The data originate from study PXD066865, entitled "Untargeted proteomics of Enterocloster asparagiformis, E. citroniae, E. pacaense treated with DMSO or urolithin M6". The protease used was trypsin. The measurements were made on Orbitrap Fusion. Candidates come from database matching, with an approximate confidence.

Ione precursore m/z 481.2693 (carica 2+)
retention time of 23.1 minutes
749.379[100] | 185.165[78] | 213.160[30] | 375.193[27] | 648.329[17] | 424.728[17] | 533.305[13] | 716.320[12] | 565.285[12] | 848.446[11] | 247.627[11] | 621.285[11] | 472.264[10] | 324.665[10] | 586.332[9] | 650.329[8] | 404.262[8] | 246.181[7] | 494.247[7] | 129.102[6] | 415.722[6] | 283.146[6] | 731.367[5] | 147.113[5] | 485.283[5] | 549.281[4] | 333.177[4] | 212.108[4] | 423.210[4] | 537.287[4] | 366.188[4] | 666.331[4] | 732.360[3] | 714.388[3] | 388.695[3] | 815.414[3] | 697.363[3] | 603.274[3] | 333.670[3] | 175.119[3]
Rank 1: IVTDETRK
Reliability: 99%
Molecular formula: C40H72N12O15; Error: +0.0 ppm; Cleavages seen: 6 of 7; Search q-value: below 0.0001; Measured neutral mass: 960.524 Da
Annotation:
| m/z | ion |
|---|---|
| 147.113 | y1 |
| 404.262 | y3 |
| 533.305 | y4 |
| 648.329 | y5 |
| 324.665 | y5 2+ |
| 749.379 | y6 |
| 375.193 | y6 2+ |
| 848.446 | y7 |
| 424.728 | y7 2+ |
| 213.160 | b2 |
| 815.414 | b7 |
| 129.102 | y1-H2O |
| 731.367 | y6-H2O |
| 732.360 | y6-NH3 |
| 366.188 | y6-H2O 2+ |
| 415.722 | y7-H2O 2+ |
| 185.165 | a2 |
| 472.264 | precursor-H2O 2+ |
Probable second peptide in the scan: RHEAATQTNIM[Oxidation]R, 3+, precursor 481.91. Ions: y1 175.119, b3 423.210, b4 494.247, y4 549.281, b5 565.285, y5 650.329, b6 666.331